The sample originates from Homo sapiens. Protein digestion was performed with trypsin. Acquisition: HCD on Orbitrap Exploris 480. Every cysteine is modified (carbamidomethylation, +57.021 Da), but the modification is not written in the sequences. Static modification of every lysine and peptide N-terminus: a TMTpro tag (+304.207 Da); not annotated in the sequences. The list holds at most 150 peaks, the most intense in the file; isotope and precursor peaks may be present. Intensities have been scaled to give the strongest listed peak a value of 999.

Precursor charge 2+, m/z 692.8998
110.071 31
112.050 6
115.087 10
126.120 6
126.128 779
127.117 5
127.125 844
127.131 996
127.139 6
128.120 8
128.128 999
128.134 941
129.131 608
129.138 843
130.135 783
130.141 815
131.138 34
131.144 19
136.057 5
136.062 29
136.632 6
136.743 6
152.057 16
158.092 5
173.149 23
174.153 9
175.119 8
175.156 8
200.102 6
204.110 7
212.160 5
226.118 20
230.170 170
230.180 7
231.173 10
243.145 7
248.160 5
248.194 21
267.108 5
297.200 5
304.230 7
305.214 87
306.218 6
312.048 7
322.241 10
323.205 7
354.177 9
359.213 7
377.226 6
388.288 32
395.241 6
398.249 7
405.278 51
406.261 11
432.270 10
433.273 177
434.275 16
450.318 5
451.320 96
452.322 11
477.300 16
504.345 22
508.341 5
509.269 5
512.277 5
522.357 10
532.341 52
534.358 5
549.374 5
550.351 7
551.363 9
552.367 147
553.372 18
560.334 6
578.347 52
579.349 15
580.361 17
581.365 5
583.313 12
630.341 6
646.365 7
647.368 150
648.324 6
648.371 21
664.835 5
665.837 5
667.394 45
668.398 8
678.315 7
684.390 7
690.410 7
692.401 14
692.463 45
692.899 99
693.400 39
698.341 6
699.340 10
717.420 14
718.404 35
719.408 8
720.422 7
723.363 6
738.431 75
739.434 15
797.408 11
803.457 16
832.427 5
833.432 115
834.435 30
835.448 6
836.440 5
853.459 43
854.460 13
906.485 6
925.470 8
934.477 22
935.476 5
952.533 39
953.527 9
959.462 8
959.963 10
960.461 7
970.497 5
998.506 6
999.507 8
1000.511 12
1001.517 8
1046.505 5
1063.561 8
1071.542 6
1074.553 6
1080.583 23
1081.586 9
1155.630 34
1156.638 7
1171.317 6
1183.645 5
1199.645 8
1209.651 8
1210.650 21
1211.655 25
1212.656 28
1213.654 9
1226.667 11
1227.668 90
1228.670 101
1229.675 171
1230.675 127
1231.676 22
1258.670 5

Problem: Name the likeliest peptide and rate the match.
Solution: QVDADTK (confidence 0.99)

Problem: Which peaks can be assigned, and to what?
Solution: 128.128 (reporter ion) | 127.131 (reporter ion) | 128.134 (reporter ion) | 127.125 (reporter ion) | 129.138 (reporter ion) | 130.141 (reporter ion) | 130.135 (reporter ion) | 126.128 (reporter ion) | 129.131 (reporter ion) | 433.273 (b1) | 647.368 (b3) | 552.367 (y2) | 833.432 (b5) | 692.899 (precursor^2+) | 451.320 (y1) | 305.214 (cleaved tag) | 738.431 (y4) | 532.341 (b2) | 405.278 (a1) | 667.394 (y3) | 853.459 (y5) | 693.400 (precursor^2+ isotope) | 952.533 (y6) | 718.404 (b4) | 131.138 (reporter ion) | 834.435 (b5 isotope) | 504.345 (a2) | 934.477 (b6) | 648.371 (b3 isotope) | 131.144 (reporter ion) | 553.372 (y2 isotope) | 434.275 (b1 isotope) | 739.434 (y4 isotope) | 854.460 (y5 isotope) | 452.322 (y1 isotope) | 668.398 (y3 isotope) | 719.408 (b4 isotope) | 720.422 (y4-H2O) | 690.410 (a4) | 684.390 (precursor-NH3^2+) | 906.485 (a6) | 127.139 (reporter ion) | 306.218 (cleaved tag isotope) | 630.341 (b3-NH3) | 126.120 (reporter ion) | 935.476 (b6 isotope) | 534.358 (y2-H2O)

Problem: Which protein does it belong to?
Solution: Isoform 2 of SWI/SNF complex subunit SMARCC2 (SMARCC2, Q8TAQ2-2), residues 553 to 559.

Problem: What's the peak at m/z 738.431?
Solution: The m/z 738.431 peak is y4, meaning the last 4 residues (ADTK), charge 1+.

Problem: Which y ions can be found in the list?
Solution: y1, y2, y3, y4, y5 and y6.

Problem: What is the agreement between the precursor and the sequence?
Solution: The error is -0.3 ppm relative to the theoretical m/z of 692.9000.